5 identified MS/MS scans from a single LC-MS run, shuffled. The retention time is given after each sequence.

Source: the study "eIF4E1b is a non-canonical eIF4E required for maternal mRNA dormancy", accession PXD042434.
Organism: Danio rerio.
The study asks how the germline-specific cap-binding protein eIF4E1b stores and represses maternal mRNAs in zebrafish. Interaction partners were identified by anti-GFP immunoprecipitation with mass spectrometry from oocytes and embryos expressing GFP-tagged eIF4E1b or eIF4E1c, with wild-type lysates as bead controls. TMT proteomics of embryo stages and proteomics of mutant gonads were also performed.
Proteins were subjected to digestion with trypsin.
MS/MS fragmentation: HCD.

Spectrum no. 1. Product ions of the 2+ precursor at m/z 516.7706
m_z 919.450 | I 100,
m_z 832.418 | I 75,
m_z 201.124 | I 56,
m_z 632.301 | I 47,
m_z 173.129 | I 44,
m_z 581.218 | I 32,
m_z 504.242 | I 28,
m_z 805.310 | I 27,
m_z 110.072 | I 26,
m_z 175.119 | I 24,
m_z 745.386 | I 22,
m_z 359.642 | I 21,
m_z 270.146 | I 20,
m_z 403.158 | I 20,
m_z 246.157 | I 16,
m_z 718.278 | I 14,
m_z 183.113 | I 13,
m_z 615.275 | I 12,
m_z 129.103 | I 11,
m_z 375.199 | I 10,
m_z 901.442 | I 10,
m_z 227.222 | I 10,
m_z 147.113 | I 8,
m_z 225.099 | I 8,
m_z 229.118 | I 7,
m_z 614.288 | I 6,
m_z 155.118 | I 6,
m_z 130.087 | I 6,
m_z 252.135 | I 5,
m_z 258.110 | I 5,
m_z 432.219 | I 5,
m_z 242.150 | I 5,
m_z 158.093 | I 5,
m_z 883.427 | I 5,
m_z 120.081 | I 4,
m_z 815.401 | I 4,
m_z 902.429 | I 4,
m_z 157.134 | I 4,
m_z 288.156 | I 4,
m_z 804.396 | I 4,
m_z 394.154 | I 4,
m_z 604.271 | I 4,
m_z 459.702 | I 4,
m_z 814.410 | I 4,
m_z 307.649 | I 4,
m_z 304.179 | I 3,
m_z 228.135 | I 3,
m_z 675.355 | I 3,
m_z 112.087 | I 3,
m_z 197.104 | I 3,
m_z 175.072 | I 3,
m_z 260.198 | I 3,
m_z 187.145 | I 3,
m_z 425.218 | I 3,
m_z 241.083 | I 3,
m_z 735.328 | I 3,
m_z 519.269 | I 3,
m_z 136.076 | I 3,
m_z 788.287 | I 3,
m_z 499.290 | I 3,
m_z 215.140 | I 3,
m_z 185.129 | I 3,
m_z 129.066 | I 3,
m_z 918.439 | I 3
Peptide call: ISSLQEEAR - 0.99
Fragment matches:
  112.087 immonium R-NH3
  158.093 y1-NH3
  173.129 a2
  175.072 internal SS
  175.119 y1
  183.113 b2-H2O
  201.124 b2
  242.150 internal LQ
  246.157 y2
  258.110 internal QE
  270.146 b3-H2O
  288.156 b3
  307.649 y5-H2O++
  375.199 y3
  504.242 y4
  614.288 y5-H2O
  615.275 y5-NH3
  632.301 y5
  745.386 y6
  814.410 y7-H2O
  832.418 y7
  901.442 y8-H2O
  902.429 y8-NH3
  919.450 y8
RT: 28.7 min

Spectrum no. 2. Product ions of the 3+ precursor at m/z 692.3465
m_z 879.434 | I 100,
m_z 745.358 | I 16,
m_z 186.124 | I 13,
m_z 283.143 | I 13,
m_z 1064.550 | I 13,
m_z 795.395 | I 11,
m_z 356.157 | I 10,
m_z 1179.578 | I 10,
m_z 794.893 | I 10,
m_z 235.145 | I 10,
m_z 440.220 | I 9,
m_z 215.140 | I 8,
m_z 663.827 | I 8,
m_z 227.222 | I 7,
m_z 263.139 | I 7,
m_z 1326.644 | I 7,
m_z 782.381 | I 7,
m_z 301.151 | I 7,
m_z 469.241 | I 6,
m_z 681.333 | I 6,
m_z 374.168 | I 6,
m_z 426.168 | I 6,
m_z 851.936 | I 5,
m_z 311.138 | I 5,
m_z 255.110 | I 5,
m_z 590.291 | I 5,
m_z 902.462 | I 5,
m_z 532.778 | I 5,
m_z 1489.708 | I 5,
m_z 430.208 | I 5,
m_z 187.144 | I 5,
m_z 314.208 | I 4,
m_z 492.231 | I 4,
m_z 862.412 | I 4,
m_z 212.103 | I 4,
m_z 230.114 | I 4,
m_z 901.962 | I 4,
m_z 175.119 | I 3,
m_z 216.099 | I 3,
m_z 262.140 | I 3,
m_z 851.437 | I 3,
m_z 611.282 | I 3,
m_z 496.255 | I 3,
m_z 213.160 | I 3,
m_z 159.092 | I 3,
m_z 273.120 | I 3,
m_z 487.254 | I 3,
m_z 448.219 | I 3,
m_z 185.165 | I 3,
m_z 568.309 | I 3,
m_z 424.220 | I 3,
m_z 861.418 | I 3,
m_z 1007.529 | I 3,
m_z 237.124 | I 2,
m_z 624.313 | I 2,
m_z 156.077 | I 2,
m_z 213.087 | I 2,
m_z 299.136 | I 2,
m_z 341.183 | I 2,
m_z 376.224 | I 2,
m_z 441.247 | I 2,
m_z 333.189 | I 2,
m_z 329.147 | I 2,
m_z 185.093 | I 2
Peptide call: GSQTLVYFDGKPTGQYTGR - 0.99
Fragment matches:
  175.119 y1
  185.165 internal LV-CO
  186.124 internal GK
  187.144 internal TL-CO
  212.103 internal QT-H2O
  213.160 internal LV
  215.140 internal TL
  216.099 internal SQ
  230.114 internal QT
  235.145 internal VY-CO
  255.110 b3-H2O
  263.139 internal VY
  273.120 b3
  283.143 internal YF-CO
  301.151 internal DGK
  311.138 internal YF
  314.208 internal TLV
  333.189 y3
  356.157 b4-H2O
  374.168 b4
  376.224 internal LVY
  426.168 internal YFD
  440.220 y8++
  448.219 internal FDGK
  469.241 b5-H2O
  487.254 b5
  496.255 y4
  532.778 y10++
  568.309 b6-H2O
  590.291 y11++
  624.313 y5
  663.827 y12++
  681.333 y6
  745.358 y13++
  782.381 y7
  794.893 y14++
  795.395 y14++ 13C
  851.437 y15++
  851.936 y15++ 13C
  861.418 y8-H2O
  862.412 y8-NH3
  879.434 y8
  901.962 y16++
  902.462 y16++ 13C
  1007.529 y9
  1064.550 y10
  1179.578 y11
  1326.644 y12
  1489.708 y13
RT: 60.0 min

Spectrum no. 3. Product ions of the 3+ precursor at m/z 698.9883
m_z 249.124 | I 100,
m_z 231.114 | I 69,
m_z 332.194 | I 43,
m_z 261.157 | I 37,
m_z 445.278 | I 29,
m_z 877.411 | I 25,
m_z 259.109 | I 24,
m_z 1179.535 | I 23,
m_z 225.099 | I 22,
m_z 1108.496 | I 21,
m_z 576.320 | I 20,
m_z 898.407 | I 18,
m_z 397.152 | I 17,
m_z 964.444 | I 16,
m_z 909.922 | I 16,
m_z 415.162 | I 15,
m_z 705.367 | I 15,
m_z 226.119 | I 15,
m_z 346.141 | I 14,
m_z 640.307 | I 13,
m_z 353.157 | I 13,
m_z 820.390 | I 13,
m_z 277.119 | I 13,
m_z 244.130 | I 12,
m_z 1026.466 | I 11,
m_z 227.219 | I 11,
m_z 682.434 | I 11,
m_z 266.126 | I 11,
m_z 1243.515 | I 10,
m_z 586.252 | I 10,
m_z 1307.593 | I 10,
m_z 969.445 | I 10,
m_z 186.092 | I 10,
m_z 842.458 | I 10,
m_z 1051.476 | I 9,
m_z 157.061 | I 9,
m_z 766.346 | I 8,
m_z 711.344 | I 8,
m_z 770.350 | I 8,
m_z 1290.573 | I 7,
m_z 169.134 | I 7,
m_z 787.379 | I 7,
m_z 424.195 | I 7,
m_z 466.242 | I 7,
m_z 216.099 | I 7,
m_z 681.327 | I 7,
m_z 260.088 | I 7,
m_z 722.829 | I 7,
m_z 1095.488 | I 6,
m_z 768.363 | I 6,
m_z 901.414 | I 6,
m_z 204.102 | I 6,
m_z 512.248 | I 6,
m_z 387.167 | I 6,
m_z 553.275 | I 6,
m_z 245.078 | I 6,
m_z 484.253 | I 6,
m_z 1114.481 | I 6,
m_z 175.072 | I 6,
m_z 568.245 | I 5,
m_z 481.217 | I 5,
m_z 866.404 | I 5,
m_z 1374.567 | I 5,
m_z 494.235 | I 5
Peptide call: EFSSLSHQAGSSGDEMLANK - 0.99
Fragment matches:
  157.061 internal SS-H2O
  175.072 internal SS
  216.099 internal AGS
  225.099 internal SH
  244.130 y2-NH3
  245.078 internal DE
  249.124 a2
  259.109 b2-H2O
  260.088 internal SGD
  261.157 y2
  266.126 internal HQ
  277.119 b2
  332.194 y3
  346.141 b3-H2O
  353.157 internal SHQ
  424.195 internal SHQA
  445.278 y4
  466.242 internal LSHQ
  494.235 b9++
  576.320 y5
  705.367 y6
  722.829 y14++
  766.346 y15++
  770.350 b7-H2O
  820.390 y7
  866.404 y17++
  877.411 y8
  898.407 b8-H2O
  901.414 y18-NH3++
  909.922 y18++
  964.444 y9
  969.445 b9-H2O
  1026.466 b10-H2O
  1051.476 y10
  1108.496 y11
  1114.481 b11-NH3
  1179.535 y12
  1290.573 y13-NH3
  1307.593 y13
RT: 53.2 min

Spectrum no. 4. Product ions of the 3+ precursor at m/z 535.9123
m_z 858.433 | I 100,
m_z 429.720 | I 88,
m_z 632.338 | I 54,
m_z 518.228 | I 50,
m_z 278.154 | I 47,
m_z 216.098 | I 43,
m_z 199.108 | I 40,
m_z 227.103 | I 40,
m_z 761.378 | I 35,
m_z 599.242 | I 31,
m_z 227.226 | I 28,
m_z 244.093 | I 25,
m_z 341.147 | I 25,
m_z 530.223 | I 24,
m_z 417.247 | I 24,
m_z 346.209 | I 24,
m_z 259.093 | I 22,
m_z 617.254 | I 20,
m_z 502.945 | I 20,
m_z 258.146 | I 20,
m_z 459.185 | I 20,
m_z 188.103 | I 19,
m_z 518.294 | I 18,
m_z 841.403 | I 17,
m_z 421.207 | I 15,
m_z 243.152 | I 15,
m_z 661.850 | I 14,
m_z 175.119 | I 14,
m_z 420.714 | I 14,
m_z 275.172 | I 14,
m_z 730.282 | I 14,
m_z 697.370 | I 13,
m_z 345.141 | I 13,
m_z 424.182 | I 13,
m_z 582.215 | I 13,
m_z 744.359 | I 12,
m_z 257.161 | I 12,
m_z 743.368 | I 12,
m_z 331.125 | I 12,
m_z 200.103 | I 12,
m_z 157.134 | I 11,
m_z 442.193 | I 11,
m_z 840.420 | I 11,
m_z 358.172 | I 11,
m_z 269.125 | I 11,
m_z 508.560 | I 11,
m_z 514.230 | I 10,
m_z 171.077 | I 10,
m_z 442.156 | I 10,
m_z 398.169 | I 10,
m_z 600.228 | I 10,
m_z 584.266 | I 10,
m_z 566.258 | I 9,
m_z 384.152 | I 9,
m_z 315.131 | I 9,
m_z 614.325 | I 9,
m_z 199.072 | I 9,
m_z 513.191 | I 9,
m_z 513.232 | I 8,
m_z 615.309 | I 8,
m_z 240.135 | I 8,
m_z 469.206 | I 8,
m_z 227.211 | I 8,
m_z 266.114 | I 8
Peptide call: NTDQASMPENTAAQK - 0.99
Fragment matches:
  188.103 a2
  199.072 b2-NH3
  199.108 internal PE-CO
  200.103 internal QA
  216.098 b2
  227.103 internal PE
  244.093 internal DQ
  257.161 y2-H2O
  258.146 y2-NH3
  275.172 y2
  315.131 internal DQA
  331.125 b3
  341.147 internal PEN
  345.141 internal TDQ
  346.209 y3
  358.172 internal NTAA
  417.247 y4
  420.714 y8-H2O++
  421.207 y8-NH3++
  429.720 y8++
  442.156 b4-NH3
  442.193 internal PENT
  459.185 b4
  513.191 b5-NH3
  513.232 internal PENTA
  518.294 y5
  530.223 b5
  584.266 internal PENTAA
  599.242 b6-H2O
  600.228 b6-NH3
  614.325 y6-H2O
  615.309 y6-NH3
  617.254 b6
  632.338 y6
  730.282 b7-H2O
  743.368 y7-H2O
  744.359 y7-NH3
  761.378 y7
  840.420 y8-H2O
  841.403 y8-NH3
  858.433 y8
RT: 26.7 min

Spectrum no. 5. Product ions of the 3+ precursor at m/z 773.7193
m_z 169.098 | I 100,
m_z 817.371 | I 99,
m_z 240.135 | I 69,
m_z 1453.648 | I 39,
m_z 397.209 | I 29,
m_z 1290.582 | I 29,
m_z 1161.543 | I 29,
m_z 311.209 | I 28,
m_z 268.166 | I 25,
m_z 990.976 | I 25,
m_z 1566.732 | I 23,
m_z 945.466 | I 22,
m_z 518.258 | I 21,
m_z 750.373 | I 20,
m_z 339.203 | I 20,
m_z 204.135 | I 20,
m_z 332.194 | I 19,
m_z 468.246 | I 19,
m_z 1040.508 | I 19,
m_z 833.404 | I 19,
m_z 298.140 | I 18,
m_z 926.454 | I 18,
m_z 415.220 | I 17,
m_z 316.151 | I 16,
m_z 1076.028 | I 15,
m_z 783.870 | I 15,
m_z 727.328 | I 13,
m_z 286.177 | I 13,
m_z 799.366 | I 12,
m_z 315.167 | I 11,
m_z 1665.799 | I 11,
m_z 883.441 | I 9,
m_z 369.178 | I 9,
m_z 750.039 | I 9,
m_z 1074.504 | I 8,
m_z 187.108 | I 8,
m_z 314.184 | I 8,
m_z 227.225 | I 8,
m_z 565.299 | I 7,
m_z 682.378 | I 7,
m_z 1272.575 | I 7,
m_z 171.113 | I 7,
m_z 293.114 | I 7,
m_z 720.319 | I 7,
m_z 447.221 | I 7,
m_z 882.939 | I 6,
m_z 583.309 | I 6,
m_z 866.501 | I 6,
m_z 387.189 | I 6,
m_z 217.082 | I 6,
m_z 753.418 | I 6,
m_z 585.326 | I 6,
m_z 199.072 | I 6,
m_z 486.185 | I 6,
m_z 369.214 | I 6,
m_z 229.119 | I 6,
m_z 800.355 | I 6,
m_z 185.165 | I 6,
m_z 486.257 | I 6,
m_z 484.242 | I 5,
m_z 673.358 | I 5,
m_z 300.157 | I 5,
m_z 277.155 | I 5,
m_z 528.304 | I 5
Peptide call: APAVESVVLYESEKPSDADQGK - 0.99
Fragment matches:
  169.098 b2
  171.113 internal AV
  187.108 y2-NH3
  199.072 internal ES-H2O
  204.135 y2
  217.082 internal ES
  229.119 internal VE
  240.135 b3
  268.166 internal PAV
  277.155 internal LY
  286.177 internal SVV
  293.114 internal YE
  298.140 internal VES-H2O
  300.157 internal AVE
  311.209 a4
  314.184 y3-H2O
  315.167 y3-NH3
  316.151 internal VES
  332.194 y3
  339.203 b4
  387.189 internal AVES
  397.209 internal PAVE
  415.220 internal VESV
  447.221 y4
  468.246 b5
  484.242 internal PAVES
  486.185 internal PSDAD
  518.258 y5
  583.309 internal PAVESV
  720.319 y7
  727.328 y13++
  750.039 y21+++
  750.373 y21+++ 13C
  753.418 b8
  783.870 y14++
  799.366 y8-H2O
  817.371 y8
  833.404 y15++
  866.501 b9
  882.939 y16++
  883.441 y16++ 13C
  926.454 y17++
  945.466 y9
  990.976 y18++
  1040.508 y19++
  1074.504 y10
  1076.028 y20++
  1161.543 y11
  1272.575 y12-H2O
  1290.582 y12
  1453.648 y13
  1566.732 y14
  1665.799 y15
RT: 66.0 min